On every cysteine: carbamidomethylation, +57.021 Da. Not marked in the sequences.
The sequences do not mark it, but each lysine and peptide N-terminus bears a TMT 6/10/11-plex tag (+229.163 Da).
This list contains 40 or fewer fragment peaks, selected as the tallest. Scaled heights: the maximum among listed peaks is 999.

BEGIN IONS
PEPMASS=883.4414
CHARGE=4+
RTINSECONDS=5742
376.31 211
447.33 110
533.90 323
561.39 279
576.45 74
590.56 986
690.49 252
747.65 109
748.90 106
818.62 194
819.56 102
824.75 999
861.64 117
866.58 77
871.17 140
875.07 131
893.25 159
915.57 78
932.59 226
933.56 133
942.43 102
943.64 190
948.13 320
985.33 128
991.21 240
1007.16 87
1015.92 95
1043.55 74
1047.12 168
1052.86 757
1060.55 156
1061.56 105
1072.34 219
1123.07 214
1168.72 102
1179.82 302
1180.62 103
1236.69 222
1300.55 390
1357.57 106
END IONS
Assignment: SNQHNQQLPGCSGFTGSLTNLQNQENAK
Confidence: 99%
Also possible: n/a
Modifications: only the fixed ones; Formula: C141[13C]8H238N44[15N]2O51S; Monoisotopic mass: 3529.7374 Da; Precursor error: -0.3 ppm; Intensity explained: 53%; Protein match: Zinc finger protein 40 (HIVEP1, P15822); Species: Homo sapiens; Precursor neutral mass: 3529.736 Da; Order taken from the database: S1-Q7, P9-C11, S12-F14, G16-S17, L18-N20
Explained peaks: y1 = 376.31, y2 = 447.33, b7++ = 533.90, y3 = 561.39, b8++ = 590.56, y4 = 690.49, b11++ = 747.65, y5 = 818.62, b14++ = 893.25, y6-NH3 = 915.57, y6 = 932.59, y6 iso1 = 933.56, b15++ = 943.64, b17++ = 1015.92, y7-NH3 = 1043.55, y7 = 1060.55, y7 iso1 = 1061.56, b18++ or y27+++ = 1072.34, b20++ = 1179.82, b22++ = 1300.55, b23++ = 1357.57

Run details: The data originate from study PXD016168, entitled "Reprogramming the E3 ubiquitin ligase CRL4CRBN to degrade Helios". The biological material was derived from Homo sapiens. Conditions of this sample: run type: fraction series; strain: Jurkat; material: cells; health: T-cell acute lymphoblastic leukemia cell line; time: 4 hours; tmt channels: vehicle (DMSO) x3, ALV1 1 µM, ALV2 1 µM; fraction: 24. Proteolysis was carried out with trypsin. Fragment spectra were generated by CID and measured on Orbitrap Fusion Lumos. Fragment m/z values are accurate only to about 0.5.